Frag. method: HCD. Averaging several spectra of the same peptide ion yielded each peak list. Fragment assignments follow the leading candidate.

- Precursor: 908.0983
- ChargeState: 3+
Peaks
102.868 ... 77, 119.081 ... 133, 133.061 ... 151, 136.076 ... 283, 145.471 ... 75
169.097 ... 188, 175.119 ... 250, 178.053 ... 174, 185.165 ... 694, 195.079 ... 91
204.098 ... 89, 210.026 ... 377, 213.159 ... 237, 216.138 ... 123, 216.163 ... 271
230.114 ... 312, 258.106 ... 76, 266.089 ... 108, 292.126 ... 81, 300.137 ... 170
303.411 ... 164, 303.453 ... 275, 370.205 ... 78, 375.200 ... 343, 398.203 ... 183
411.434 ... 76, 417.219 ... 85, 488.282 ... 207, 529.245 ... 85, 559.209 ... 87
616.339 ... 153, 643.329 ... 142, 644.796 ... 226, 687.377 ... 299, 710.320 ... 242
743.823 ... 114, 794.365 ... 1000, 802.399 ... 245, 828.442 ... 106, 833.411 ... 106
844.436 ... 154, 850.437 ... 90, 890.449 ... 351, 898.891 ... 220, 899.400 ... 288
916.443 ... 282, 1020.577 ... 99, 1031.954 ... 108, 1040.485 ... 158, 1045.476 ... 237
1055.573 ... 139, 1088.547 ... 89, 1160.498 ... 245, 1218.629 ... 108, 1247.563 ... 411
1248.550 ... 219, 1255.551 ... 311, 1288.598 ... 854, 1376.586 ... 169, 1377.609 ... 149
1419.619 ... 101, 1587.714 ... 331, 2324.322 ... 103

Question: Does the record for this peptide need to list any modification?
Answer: Yes. Present: deamidation on N15.

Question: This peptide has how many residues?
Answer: Peptide length = 24 residues.

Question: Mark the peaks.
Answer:
- 136.076: immonium Y
- 175.119: y1
- 185.165: a2
- 213.159: b2
- 230.114: internal QE-CO
- 258.106: internal QE
- 292.126: internal YQ
- 375.200: y3
- 488.282: y4
- 616.339: y5
- 643.329: b6
- 687.377: y6
- 743.823: y13-H2O++
- 802.399: y7
- 828.442: b8
- 916.443: y8
- 1031.954: y18-NH3++
- 1040.485: y18++
- 1045.476: y9
- 1055.573: b10
- 1160.498: y10
- 1218.629: b11
- 1247.563: y11
- 1248.550: y11 isotope
- 1255.551: y22++
- 1376.586: y12
- 1377.609: y12 isotope

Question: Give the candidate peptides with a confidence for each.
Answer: LVSDEVGKNLYQESN[+0.9840]ENDAQIAER
Estimated confidence: very high, 99%

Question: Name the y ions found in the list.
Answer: y1, y3, y4, y5, y6, y7, y8, y9, y10, y11, y12, y18 and y22.

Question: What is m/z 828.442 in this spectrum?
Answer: At m/z 828.442: b8, corresponding to the first 8 residues (LVSDEVGK), charge 1+.

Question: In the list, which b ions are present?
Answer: b2, b6, b8, b10 and b11.